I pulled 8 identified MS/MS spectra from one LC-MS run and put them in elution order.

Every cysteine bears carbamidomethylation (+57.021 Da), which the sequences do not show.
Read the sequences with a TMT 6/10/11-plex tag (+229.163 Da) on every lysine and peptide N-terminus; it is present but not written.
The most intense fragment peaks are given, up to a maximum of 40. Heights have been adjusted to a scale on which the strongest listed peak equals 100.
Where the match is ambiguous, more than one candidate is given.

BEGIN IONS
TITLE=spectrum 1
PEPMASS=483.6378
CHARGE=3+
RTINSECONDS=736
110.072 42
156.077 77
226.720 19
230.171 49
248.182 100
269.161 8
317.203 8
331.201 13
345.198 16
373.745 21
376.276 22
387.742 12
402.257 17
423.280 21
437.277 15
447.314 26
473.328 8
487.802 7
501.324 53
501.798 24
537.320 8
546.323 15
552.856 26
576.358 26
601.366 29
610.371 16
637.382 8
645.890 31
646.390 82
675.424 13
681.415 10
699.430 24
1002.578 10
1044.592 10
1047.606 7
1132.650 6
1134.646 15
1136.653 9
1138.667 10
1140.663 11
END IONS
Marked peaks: 376.276 = y1, 447.314 = y2, 576.358 = y3, 675.424 = y4, 331.201 = b3 2+, 387.742 = b4 2+, 437.277 = b5 2+, 1002.578 = b6, 501.798 = b6 2+, 537.320 = b7 2+, 230.171 = tag ion
Match: RQFLVEAK
Confidence: highly likely, 90%
Other candidates: nothing close

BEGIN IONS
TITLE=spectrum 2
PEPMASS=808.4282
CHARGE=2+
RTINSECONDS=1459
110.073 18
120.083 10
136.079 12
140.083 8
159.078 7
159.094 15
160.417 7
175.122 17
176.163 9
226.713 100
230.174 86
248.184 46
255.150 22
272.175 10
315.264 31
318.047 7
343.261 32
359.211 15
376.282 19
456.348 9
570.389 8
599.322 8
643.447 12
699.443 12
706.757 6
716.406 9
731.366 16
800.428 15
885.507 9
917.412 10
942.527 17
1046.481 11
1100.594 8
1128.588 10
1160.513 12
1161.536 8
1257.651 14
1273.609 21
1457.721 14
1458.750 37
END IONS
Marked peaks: 175.122 = y1, 272.175 = y2, 359.211 = y3, 731.366 = y6, 917.412 = y8, 1046.481 = y9, 1160.513 = y10, 1273.609 = y11, 343.261 = b1, 456.348 = b2, 570.389 = b3, 699.443 = b4, 885.507 = b6, 942.527 = b7, 1128.588 = b8, 1257.651 = b9, 255.150 = y2-NH3, 315.264 = a1, 159.094 = imm. W, 230.174 = tag ion
Match: ILNEGEGWESPR
Confidence: almost certain, 99%
Other candidates: nothing close

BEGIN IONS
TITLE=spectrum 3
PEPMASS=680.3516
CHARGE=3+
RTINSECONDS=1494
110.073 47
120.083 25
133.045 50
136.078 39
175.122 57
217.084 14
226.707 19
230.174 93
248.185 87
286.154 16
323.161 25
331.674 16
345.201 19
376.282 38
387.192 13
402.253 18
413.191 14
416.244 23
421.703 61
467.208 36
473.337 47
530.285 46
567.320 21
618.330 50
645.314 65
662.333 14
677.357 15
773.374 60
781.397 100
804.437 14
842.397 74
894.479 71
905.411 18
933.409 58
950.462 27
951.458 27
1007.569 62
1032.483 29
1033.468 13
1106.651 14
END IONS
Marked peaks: 175.122 = y1, 402.253 = y3, 618.330 = y5, 781.397 = y6, 894.479 = y7, 1007.569 = y8, 345.201 = b1, 416.244 = b2, 530.285 = b3, 645.314 = b4, 773.374 = b5, 933.409 = b6, 1032.483 = b7, 286.154 = y2-NH3, 905.411 = a6, 217.084 = int(SE), 133.045 = imm. C(cam), 136.078 = imm. Y, 230.174 = tag ion
Match: DANDQCVLLYSEVQR
Confidence: almost certain, 99%
Other candidates: nothing close

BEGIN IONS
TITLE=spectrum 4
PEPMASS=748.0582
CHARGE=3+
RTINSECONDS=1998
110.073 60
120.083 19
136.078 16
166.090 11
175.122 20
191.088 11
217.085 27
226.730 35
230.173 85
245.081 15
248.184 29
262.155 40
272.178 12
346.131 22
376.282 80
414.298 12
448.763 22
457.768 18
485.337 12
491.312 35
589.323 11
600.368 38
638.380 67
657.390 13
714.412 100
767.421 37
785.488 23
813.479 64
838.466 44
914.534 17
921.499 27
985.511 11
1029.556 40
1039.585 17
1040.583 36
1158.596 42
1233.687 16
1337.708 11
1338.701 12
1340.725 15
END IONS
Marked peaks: 376.282 = y1, 491.312 = y2, 638.380 = y3, 767.421 = y4, 838.466 = y5, 985.511 = y6, 414.298 = b2, 485.337 = b3, 600.368 = b4, 657.390 = b5, 714.412 = b6, 813.479 = b7, 914.534 = b8, 1029.556 = b9, 1158.596 = b10, 921.499 = y6-CH4SO, 1340.725 = b12-CH4SO, 785.488 = a7, 217.085 = int(TD), 245.081 = int(DE), 346.131 = int(TDE), 120.083 = imm. F, 230.173 = tag ion
Match: ALADGGVTDEVM(+15.99)AEFDK
Confidence: almost certain, 99%
Other candidates: nothing close

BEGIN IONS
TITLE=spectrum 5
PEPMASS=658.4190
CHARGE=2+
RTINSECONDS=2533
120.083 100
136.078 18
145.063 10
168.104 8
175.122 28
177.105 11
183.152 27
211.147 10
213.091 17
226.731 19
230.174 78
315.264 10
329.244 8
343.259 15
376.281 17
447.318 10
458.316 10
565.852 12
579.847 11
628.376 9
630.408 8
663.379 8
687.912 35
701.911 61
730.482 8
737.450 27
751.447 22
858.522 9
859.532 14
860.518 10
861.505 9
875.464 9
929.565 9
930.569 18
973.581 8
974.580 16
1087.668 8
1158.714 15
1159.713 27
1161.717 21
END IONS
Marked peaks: 175.122 = y1, 458.316 = y4, 973.581 = y9, 343.259 = b1, 630.408 = b4, 858.522 = b6, 929.565 = b7, 315.264 = a1, 230.174 = tag ion
Match: LLSSVEALVR
Confidence: highly likely, 90%
Other candidates: nothing close

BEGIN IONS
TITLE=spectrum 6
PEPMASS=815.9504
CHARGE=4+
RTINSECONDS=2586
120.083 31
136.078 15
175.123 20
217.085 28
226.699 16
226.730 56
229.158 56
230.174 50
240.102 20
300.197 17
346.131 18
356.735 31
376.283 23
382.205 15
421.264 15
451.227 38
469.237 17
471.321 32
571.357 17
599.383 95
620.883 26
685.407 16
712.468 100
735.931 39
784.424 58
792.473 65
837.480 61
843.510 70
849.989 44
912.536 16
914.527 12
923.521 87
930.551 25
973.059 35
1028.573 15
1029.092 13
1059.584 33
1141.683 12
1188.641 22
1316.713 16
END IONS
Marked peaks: 175.123 = y1, 421.264 = y3, 784.424 = y6, 1141.683 = y7, 620.883 = y8 2+, 685.407 = y9 2+, 735.931 = y10 2+, 792.473 = y11 2+, 849.989 = y12 2+, 923.521 = y13 2+, 973.059 = y14 2+, 471.321 = b2, 599.383 = b3, 712.468 = b4, 843.510 = b5, 930.551 = b6, 1059.584 = b7, 1188.641 = b8, 1316.713 = b9, 914.527 = y13-H2O 2+, 1028.573 = y15-NH3 2+, 912.536 = b6-H2O, 217.085 = int(SE), 346.131 = int(SEE), 120.083 = imm. F, 230.174 = tag ion
Match: LQQLMSEEQVFDLTEVKPHEFVR
Confidence: almost certain, 99%
Other candidates: nothing close

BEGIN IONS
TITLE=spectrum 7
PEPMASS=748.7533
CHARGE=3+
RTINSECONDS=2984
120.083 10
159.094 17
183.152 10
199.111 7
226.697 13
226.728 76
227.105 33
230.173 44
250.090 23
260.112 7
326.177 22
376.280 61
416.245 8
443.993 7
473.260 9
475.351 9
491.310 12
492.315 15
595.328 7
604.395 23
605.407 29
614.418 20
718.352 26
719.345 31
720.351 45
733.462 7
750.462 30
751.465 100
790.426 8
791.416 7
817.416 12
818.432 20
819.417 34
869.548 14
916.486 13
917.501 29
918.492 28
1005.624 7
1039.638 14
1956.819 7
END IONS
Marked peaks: 376.280 = y1, 491.310 = y2, 604.395 = y3, 416.245 = b2, 473.260 = b3, 718.352 = b5, 817.416 = b6, 916.486 = b7, 326.177 = int(VPE), 159.094 = imm. W, 230.173 = tag ion
Match: ADGMNVVPEVWNVLDK
Confidence: almost certain, 99%
Other candidates: nothing close

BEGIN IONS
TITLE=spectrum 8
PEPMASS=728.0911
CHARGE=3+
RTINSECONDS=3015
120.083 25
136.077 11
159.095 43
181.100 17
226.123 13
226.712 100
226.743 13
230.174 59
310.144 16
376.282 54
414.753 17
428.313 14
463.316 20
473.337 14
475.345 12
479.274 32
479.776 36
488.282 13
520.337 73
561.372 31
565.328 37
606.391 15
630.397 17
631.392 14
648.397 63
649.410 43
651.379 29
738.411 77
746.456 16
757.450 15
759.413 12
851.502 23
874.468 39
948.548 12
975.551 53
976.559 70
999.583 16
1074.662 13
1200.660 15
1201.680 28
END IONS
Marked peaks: 376.282 = y1, 463.316 = y2, 520.337 = y3, 651.379 = y4, 738.411 = y5, 851.502 = y6, 561.372 = b3, 648.397 = b4, 975.551 = b7, 759.413 = y13-NH3 2+, 630.397 = b4-H2O, 1200.660 = b10-H2O, 120.083 = imm. F, 230.174 = tag ion, 631.392 = b4-H2O isotope, 649.410 = b4 isotope
Match: FALSPTEVGSLISMGSK
Confidence: almost certain, 99%
Other candidates: nothing close

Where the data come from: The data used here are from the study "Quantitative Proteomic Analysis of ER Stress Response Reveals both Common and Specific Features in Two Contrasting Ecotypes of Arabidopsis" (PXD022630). Source organism: Arabidopsis thaliana. The study compares the proteome response to endoplasmic reticulum stress, induced by tunicamycin, in seedlings of two Arabidopsis ecotypes (Col and Ler) differing in stress sensitivity, with a bzip28 bzip60 double mutant in the Col background as a further control. Untreated and treated seedlings were analysed in three biological replicates using TMT isobaric labelling, so each run holds a mix of conditions. Sample details: material: whole seedlings. The peptides come from proteins digested with trypsin. Instrument: Q Exactive; fragmentation: HCD.